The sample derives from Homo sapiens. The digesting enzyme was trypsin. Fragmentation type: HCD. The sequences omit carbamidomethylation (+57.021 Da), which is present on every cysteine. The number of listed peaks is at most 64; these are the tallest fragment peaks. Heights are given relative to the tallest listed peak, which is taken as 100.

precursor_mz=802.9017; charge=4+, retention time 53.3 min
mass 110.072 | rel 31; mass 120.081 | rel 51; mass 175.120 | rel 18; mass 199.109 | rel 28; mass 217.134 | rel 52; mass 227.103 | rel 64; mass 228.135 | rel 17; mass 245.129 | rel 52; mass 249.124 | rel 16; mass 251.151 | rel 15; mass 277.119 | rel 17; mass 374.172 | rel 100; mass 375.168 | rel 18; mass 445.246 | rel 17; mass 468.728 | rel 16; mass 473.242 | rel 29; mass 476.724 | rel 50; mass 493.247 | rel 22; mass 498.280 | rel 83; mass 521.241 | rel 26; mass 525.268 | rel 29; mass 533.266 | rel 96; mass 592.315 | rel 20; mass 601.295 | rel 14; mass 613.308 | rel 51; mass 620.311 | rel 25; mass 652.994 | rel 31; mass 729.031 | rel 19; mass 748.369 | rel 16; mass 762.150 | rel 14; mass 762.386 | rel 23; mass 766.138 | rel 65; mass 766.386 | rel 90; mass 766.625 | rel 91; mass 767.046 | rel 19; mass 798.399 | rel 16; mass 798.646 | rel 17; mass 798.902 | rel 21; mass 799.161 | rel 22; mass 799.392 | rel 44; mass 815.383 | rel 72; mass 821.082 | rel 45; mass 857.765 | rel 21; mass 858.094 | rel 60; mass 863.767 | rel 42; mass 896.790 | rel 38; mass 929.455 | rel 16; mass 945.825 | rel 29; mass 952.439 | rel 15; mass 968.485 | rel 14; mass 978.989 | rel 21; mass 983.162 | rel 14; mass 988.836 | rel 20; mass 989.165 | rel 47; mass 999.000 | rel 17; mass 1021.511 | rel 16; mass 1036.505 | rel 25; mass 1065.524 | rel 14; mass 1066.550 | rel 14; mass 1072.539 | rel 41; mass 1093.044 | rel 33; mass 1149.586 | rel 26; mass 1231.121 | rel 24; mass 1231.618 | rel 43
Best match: FPEFVQYLLDVHRPVGMDIHW(+15.99)DHVSR, probability 50%; else FPEFVQYLLDVHRPVGM(+15.99)DIHWDHVSR, probability 35%; else FPEFVQYLLDVHRPVGMDIH(+15.99)WDHVSR, probability 10%
These differ only in where the modification sits.
Protein: Carbohydrate sulfotransferase 8 (CHST8, Q9H2A9) | Residues: 308-333
Labelled peaks, assuming the first: 374.172 -> b3, 533.266 -> y8++, 766.386 -> y25++++ isotope, 498.280 -> y4, 815.383 -> y6, 766.138 -> y25++++, 227.103 -> int. PE, 217.134 -> a2, 245.129 -> b2, 120.081 -> Imm-F, 613.308 -> y5, 476.724 -> y7++, 989.165 -> y24+++ isotope, 821.082 -> y20+++, 1231.618 -> y20++ isotope, 863.767 -> y21+++, 1072.539 -> b18++, 896.790 -> y22+++, 1093.044 -> y18++, 110.072 -> Imm-H, 652.994 -> y16+++, 473.242 -> int. PEFV, 199.109 -> int. PE-CO, 521.241 -> b4, 1149.586 -> y19++, 1036.505 -> y17++, 620.311 -> b5, 1231.121 -> y20++, 493.247 -> a4, 978.989 -> y16++, 798.902 -> p-NH3++++ isotope, 592.315 -> a5, 988.836 -> y24+++, 729.031 -> y18+++, 175.120 -> y1, 277.119 -> int. EF, 798.646 -> p-NH3++++, 228.135 -> int. VQ, 798.399 -> p-H2O++++, 929.455 -> y15++, 249.124 -> int. EF-CO, 748.369 -> b6, 952.439 -> y7, 251.151 -> int. IH, 1065.524 -> y8, 983.162 -> b24+++